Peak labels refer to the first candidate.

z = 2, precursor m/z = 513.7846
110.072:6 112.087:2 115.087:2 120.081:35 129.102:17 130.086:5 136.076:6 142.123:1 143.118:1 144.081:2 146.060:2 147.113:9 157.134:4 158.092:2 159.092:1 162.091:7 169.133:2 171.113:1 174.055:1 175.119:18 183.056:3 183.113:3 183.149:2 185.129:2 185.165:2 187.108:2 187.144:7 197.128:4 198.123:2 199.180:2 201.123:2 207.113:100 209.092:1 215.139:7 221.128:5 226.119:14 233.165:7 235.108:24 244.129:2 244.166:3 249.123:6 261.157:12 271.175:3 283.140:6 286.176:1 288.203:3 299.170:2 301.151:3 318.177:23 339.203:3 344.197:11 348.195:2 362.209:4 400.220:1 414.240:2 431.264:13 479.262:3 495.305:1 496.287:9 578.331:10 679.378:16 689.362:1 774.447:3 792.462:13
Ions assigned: y1 at 147.113; y2 at 261.157; y3 at 318.177; y4 at 431.264; y5 at 578.331; y6 at 679.378; y7 at 792.462; b2 at 235.108; b3 at 348.195; y1-H2O at 129.102; y1-NH3 at 130.086; y2-NH3 at 244.129; y3-NH3 at 301.151; y4-NH3 at 414.240; y7-H2O at 774.447; a2 at 207.113; internal-IG-CO at 143.118; internal-IG at 171.113; internal-LT-CO at 187.144; internal-LT-H2O at 197.128; internal-LT at 215.139; internal-TF-CO at 221.128; internal-TF at 249.123; internal-FLT-H2O at 344.197; internal-FLT at 362.209; Imm-F at 120.081
Suggested sequence: SFLTFIGNK, probability 99%
Modifications: none; Chemical formula: C49H75N11O13; Calculated mass: 1025.5546 Da; Error: +0.1 ppm; Share of listed intensity explained: 71%; Bonds covered: 7 of 8; Taxon: Spodoptera frugiperda

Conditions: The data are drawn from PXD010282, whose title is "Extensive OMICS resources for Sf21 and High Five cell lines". The study covers Spodoptera frugiperda and Trichoplusia ni. Recorded for this sample: strain: Sf21; material: cells; extract: tryptic peptides, high pH reversed-phase prefractionated; method: MaxQuant Andromeda peak list, HCD FTMS. Enzyme used for proteolysis: trypsin. Note that fragments of known charge are reported as if singly charged.